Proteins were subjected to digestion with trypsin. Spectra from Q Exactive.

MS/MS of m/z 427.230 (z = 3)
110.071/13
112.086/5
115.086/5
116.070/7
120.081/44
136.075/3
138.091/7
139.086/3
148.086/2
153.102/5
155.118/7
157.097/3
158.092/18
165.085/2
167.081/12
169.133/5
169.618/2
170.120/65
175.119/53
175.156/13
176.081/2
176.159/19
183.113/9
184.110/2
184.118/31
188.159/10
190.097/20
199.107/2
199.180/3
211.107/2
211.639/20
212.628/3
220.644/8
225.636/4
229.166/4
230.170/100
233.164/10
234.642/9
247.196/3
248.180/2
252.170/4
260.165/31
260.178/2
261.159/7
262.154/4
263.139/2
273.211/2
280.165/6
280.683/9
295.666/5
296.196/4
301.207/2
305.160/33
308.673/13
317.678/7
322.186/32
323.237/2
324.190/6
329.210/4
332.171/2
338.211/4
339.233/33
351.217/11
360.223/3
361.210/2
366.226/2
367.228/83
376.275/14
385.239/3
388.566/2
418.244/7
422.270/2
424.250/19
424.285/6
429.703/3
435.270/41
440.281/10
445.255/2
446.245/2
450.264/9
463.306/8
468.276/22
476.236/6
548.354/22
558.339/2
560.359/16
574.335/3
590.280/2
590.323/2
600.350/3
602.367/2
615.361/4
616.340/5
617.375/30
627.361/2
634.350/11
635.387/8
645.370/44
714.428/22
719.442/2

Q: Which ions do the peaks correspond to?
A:
175.119 y1 +R
322.186 y2 +F
435.270 y3 +I
548.354 y4 +I
367.228 b1 +[+229.1629]-H
184.118 b1(2+)
468.276 b2 +T
234.642 b2(2+)
158.092 y1-NH3
305.160 y2-NH3
418.244 y3-NH3
617.375 y5-H3PO4
714.428 y6-H3PO4
450.264 b2-H2O
225.636 b2-H2O(2+)
634.350 b4-H3PO4
317.678 b4-H3PO4(2+)
339.233 a1
440.281 a2
199.107 TP internal
233.164 IF-CO internal
261.159 IF internal
110.071 imm H
112.086 imm R-NH3
120.081 imm F
230.170 cleaved tag

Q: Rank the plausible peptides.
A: [+229.1629]-HTPS[+79.9663]IIFR
Confidence in the match: 0.98

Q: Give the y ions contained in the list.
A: y1, y2, y3 and y4.